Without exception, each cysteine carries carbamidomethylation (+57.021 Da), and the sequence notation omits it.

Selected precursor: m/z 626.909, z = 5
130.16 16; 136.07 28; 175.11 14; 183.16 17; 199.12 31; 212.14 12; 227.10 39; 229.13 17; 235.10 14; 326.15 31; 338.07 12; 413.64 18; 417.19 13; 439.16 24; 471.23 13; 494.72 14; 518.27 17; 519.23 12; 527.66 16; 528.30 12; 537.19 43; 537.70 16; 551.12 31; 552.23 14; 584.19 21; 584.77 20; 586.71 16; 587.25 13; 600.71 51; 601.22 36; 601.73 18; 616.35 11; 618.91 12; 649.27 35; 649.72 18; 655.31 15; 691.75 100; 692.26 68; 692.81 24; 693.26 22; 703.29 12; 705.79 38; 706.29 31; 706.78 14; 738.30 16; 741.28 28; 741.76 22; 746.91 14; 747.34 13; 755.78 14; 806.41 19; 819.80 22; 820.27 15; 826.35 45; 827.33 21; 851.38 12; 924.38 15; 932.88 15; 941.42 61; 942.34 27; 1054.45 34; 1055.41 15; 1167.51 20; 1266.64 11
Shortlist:
1. YAALCQEGGLVPIVEPEVLIDGNHTLER with a calcium ion in place of two protons (+37.947 Da) (unlocalised) | 40%
Measured neutral mass: 3129.509 Da
Peak annotations: 941.42: y8, 600.71: b11++, 826.35: y7, 705.79: b13++, 649.27: b12++, 1054.45: y9, 551.12: b10++ or a5, 136.07: imm. Y, 942.34: y8 isotope, 819.80: b15++, 827.33: y7 isotope, 1167.51: y10, 413.64: y7++, 518.27: y4, 1055.41: y9 isotope, 655.31: y5, 932.88: b17++, 755.78: b14++, 175.11: y1, 235.10: b2, 471.23: y8++, 417.19: y3, 1266.64: y11

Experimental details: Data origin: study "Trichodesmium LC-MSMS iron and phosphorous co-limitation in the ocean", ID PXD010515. Taxonomy: Trichodesmium erythraeum IMS101. Protein digestion was performed with trypsin. Instrument: Orbitrap Fusion. Fragment m/z values are accurate only to about 0.5.